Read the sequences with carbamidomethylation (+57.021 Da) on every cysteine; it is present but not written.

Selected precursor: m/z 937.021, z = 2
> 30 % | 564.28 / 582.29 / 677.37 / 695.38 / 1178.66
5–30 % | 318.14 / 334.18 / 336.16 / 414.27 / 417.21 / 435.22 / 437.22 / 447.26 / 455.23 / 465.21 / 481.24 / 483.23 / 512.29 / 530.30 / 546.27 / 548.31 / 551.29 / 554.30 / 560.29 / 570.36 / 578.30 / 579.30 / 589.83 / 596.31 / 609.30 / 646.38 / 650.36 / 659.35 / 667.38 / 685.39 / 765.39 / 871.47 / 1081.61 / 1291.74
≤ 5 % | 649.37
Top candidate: TFSFVLPPIWDGVPIGK, confident, 99%
Modifications: none; Theoretical neutral mass: 1872.0186 Da; Share of listed intensity explained: 77%; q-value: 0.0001; Measured neutral mass: 1872.027 Da
Peak identities:
mz,ion
318.14,b3-H2O
334.18,internal-SFV
336.16,b3
414.27,y4
447.26,internal-SFVL
455.23,a4
465.21,b4-H2O
481.24,internal-FSFV
483.23,b4
554.30,a5
564.28,b5-H2O
570.36,y6
582.29,b5
589.83,y11 2+
609.30,internal-PPIWD
646.38,y12 2+
667.38,y7-H2O
677.37,b6-H2O
685.39,y7
695.38,b6
871.47,y8
1081.61,y10
1178.66,y11
1291.74,y12

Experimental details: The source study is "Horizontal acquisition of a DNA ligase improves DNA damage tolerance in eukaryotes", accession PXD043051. The origin of the sample is Adineta vaga. Sample conditions: material: whole animal soluble protein extract. Peptides were generated by digestion with trypsin. The mass spectrometer used for acquisition was timsTOF Pro.